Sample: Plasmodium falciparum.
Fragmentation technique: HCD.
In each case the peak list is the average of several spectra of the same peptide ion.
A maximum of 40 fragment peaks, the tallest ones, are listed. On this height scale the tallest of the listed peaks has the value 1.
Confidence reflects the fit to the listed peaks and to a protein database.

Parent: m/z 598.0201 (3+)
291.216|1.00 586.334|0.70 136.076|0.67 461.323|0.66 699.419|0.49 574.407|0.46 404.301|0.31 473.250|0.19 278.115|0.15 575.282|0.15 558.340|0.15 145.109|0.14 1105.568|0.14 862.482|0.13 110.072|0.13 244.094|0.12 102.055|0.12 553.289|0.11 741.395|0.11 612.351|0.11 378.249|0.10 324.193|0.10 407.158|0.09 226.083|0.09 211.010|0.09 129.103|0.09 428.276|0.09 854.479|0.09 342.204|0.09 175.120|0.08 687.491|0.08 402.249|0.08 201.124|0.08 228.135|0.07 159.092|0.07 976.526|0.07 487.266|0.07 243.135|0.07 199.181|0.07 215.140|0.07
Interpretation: (itraq4)-VDNLIYNEILGIK(itraq4), probability 0.99
Mods: an iTRAQ 4-plex tag on the N-terminus and an iTRAQ 4-plex tag on K13
Elemental formula: C77[13C]6H138N18[15N]2O23
Monoisotopic mass: 1791.0386 Da
Bond coverage: 10 of 12
Peak identities:
m/z 102.055: imm E
m/z 136.076: imm Y
m/z 145.109: tag ion
m/z 215.140: int. EI-CO
m/z 226.083: int. NE-H2O
m/z 228.135: int. NL
m/z 243.135: int. EI
m/z 244.094: int. NE
m/z 278.115: int. YN
m/z 291.216: y1
m/z 404.301: y2
m/z 407.158: int. YNE
m/z 461.323: y3
m/z 473.250: b3
m/z 558.340: a4
m/z 574.407: y4
m/z 586.334: b4
m/z 687.491: y5
m/z 699.419: b5
m/z 862.482: b6
m/z 976.526: b7
m/z 1105.568: b8